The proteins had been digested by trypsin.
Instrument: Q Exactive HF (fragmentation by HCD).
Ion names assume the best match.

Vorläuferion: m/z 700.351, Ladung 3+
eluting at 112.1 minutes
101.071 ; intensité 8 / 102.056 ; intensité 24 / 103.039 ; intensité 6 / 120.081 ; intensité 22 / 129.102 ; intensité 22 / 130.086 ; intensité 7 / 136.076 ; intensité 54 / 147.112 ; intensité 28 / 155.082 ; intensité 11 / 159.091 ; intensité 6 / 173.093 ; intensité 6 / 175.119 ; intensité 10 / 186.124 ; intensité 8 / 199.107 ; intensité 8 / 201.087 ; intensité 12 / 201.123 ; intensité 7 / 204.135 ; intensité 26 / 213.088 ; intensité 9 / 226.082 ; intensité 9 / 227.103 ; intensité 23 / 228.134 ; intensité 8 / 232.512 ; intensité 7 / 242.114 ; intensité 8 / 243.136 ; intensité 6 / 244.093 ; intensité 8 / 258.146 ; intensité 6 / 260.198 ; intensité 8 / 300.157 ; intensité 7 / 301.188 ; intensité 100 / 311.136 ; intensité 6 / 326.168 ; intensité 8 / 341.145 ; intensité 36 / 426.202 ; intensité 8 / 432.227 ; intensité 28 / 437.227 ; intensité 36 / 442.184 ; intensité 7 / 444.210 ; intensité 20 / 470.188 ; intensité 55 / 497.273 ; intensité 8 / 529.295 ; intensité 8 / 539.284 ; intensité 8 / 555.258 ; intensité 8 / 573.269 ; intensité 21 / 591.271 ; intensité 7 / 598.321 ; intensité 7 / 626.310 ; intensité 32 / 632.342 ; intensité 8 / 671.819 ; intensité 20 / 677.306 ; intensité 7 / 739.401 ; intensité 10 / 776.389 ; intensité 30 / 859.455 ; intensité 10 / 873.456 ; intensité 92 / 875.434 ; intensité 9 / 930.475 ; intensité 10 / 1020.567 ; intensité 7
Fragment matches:
y1: 147.112
y2: 204.135
y3: 301.188
y4: 432.227
y6: 632.342
y8: 776.389
y9: 873.456
y9^2: 437.227
y13^2: 671.819
b3: 258.146
b5: 444.210
y1-H2O: 129.102
y1-NH3: 130.086
y2-H2O: 186.124
b5-H2O: 426.202
b6-H2O: 539.284
b7-H2O: 626.310
b8-H2O: 739.401
int PG: 155.082
int PE-CO: 199.107
int LS: 201.123
int EN-H2O: 226.082
int PE: 227.103
int GLG: 228.134
int PGS: 242.114
int EL: 243.136
int EN: 244.093
int LGE: 300.157
int PEN: 341.145
int PENE: 470.188
int PGSSIM: 573.269
imm(E): 102.056
Top hit: SGLGELSIPENEPGSSIMPGK
Probability correct: 99%
Also possible: none
Monoisotopic mass: 2098.0252 Da | Bond coverage: 10 of 20 | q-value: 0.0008 | Residues the ladder does not order: S1-L3, G4-E5, L6-I8, P9-E12, G14-S15, S16-I17